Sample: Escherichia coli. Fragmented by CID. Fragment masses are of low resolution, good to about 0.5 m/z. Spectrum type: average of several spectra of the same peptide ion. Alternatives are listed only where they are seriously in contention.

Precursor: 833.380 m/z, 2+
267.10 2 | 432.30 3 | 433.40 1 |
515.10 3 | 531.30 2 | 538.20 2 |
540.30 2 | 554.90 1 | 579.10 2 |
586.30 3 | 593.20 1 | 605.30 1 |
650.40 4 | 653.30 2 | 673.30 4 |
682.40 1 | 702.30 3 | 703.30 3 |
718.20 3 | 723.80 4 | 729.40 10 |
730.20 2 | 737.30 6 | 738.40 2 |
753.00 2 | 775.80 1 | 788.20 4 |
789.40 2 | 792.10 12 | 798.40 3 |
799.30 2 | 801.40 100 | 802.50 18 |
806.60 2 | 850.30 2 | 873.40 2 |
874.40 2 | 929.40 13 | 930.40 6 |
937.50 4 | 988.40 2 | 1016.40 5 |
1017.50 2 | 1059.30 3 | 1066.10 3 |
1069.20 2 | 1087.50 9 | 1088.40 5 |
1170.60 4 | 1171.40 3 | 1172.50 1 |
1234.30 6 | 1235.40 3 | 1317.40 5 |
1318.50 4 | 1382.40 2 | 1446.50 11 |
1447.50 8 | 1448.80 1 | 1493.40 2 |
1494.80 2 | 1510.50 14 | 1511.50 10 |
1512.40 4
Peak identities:
- y3, 432.30
- y5, 650.40
- y6, 737.30
- y7, 850.30
- y8, 937.50
- b6, 729.40
- b8, 929.40
- b9, 1016.40
- b10, 1087.50
- b13, 1510.50
- y2-H2O, 267.10
- b7-H2O, 798.40
- y6 M+1, 738.40
- b8 M+1, 930.40
- b9 M+1, 1017.50
- b10 M+1, 1088.40
- b13 M+1, 1511.50
Candidates, best first:
  RISNEESISAM[Oxidation]FEH: almost certain
Calculated mass: 1664.7464 Da
Backbone bonds with an ion: 7 of 13
Protein: Ribose-phosphate pyrophosphokinase (prs, P0A717)